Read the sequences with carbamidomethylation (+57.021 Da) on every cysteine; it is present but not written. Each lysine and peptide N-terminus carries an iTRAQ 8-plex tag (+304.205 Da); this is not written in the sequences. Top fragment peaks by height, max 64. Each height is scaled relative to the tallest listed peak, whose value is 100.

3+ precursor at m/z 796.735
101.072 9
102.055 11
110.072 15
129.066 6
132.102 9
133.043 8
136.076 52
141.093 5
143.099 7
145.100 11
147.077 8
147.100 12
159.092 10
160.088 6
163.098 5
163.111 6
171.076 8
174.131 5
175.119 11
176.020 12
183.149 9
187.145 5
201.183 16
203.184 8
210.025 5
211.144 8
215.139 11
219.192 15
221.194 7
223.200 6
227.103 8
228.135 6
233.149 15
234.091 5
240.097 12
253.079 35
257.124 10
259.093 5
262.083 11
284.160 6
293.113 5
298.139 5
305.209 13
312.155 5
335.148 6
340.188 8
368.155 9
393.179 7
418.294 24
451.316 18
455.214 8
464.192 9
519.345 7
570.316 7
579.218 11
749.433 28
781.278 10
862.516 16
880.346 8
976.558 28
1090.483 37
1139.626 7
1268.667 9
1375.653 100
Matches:
1) LTTELNYEEQQQLTCTL 99%
Molecular formula: C95[13C]7H166N25[15N]O37S
Calculated monoisotopic mass: 2387.1833 Da
Share of listed intensity explained: 30%
Cleavages seen: 10 of 16
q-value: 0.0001
Precursor neutral mass: 2387.183 Da
Cleavage: one end was not made by the enzyme
Assignments: y1 (132.102), y2 (233.149), y3 (393.179), b1 (418.294), b2 (519.345), b4 (749.433), b5 (862.516), b6 (976.558), b7 (1139.626), b8 (1268.667), y2-18 (215.139), Q immonium (101.072), E immonium (102.055), C(cam) immonium (133.043), Y immonium (136.076)

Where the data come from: Sampled organism(s): Penaeus vannamei. Conditions of this sample: material: hepatopancreas; treatment: white spot syndrome virus infection; time: 12 h post infection. The protease used was trypsin. The spectra were recorded on Q Exactive HF.